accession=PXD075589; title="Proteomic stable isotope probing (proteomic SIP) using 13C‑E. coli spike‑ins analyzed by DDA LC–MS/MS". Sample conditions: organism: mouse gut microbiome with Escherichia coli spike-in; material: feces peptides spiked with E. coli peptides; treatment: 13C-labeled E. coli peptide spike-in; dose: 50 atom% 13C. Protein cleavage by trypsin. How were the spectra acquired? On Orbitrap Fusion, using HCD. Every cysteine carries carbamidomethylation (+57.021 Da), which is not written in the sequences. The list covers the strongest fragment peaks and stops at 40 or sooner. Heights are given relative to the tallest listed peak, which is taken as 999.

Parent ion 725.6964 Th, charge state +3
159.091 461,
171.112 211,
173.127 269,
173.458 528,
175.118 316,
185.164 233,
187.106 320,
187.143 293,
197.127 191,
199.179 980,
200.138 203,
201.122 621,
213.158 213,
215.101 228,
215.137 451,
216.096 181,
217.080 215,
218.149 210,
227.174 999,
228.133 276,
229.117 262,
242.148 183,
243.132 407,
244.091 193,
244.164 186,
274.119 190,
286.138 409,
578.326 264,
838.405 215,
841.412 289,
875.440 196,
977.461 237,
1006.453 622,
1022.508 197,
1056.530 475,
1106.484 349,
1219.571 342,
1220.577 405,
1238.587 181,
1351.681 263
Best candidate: IPHESGNEAAISDYLVNFAK, tentative
Measured neutral mass: 2174.067 Da
Peaks accounted for:
159.091 461 <unknown>,
171.112 211 <unknown>,
173.127 269 <unknown>,
173.458 528 <unknown>,
175.118 316 <unknown>,
185.164 233 <unknown>,
187.106 320 <unknown>,
187.143 293 <unknown>,
197.127 191 <unknown>,
199.179 980 <unknown>,
200.138 203 <y2-H2O>,
201.122 621 <y2-NH3>,
213.158 213 <unknown>,
215.101 228 <unknown>,
215.137 451 <unknown>,
216.096 181 <unknown>,
217.080 215 <unknown>,
218.149 210 <y2>,
227.174 999 <unknown>,
228.133 276 <unknown>,
229.117 262 <unknown>,
242.148 183 <unknown>,
243.132 407 <unknown>,
244.091 193 <unknown>,
244.164 186 <unknown>,
274.119 190 <unknown>,
286.138 409 <unknown>,
578.326 264 <y5>,
838.405 215 <unknown>,
841.412 289 <y16-NH3²⁺>,
875.440 196 <unknown>,
977.461 237 <unknown>,
1006.453 622 <b10>,
1022.508 197 <y19-H2O²⁺>,
1056.530 475 <y9>,
1106.484 349 <unknown>,
1219.571 342 <unknown>,
1220.577 405 <unknown>,
1238.587 181 <unknown>,
1351.681 263 <unknown>